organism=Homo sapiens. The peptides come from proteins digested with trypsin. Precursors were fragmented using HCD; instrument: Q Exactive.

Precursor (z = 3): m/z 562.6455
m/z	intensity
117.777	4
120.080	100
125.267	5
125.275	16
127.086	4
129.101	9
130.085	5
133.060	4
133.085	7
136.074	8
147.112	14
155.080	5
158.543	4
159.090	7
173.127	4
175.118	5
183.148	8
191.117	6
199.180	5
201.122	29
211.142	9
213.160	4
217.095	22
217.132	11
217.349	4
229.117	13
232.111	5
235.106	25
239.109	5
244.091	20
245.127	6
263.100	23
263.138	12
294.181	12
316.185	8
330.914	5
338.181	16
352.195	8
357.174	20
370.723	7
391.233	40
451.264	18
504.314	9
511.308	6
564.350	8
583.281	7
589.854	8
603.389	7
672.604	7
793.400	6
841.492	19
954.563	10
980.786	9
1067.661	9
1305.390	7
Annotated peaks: 120.080 = Imm-F, 129.101 = y1-H2O, 130.085 = y1-NH3, 147.112 = y1, 183.148 = int(LP-CO), 201.122 = int(DL-CO), 211.142 = int(LP), 213.160 = int(VL), 217.132 = int(PF-CO), 229.117 = int(DL), 235.106 = a2, 244.091 = int(DQ), 245.127 = int(PF), 263.100 = b2, 294.181 = y2, 338.181 = int(THV), 352.195 = int(ITH), 357.174 = int(LDQ), 370.723 = y6^2, 391.233 = y3, 451.264 = int(ITHV), 504.314 = y4, 589.854 = y10-NH3^2, 603.389 = y5, 841.492 = y7, 954.563 = y8, 1067.661 = y9
Candidate peptides:
1) FDLDQLITHVLPFK | 0.99
Modified residues: none; Mass error: -2.5 ppm; Explained intensity: 70%; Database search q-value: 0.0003; Protein: All-trans-retinol dehydrogenase [NAD(+)] ADH7 (ADH7, P40394); Protein's organism: Homo sapiens; Observed mass: 1684.915 Da